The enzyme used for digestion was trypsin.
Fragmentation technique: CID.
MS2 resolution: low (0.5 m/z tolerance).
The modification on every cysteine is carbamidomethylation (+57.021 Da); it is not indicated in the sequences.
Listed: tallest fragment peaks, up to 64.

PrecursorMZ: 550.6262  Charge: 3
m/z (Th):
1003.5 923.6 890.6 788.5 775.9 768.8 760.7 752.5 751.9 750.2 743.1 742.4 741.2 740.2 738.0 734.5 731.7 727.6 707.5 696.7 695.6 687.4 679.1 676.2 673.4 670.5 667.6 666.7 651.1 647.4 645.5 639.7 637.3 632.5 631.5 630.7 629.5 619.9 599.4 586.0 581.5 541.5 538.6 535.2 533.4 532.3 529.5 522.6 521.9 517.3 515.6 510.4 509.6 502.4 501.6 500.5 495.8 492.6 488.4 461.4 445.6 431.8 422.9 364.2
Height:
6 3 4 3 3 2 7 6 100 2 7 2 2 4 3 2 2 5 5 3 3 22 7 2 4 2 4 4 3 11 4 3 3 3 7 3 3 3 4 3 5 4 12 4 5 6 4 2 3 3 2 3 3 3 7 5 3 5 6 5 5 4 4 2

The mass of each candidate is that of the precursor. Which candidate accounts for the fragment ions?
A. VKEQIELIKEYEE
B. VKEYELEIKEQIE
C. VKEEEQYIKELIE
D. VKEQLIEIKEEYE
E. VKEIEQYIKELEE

VKEIEQYIKELEE, option E.

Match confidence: high, 99%
Peak assignments: 599.4 = b5, 647.4 = y5, 687.4 = b11^2+, 751.9 = b12^2+, 890.6 = b7, 923.6 = y7, 1003.5 = b8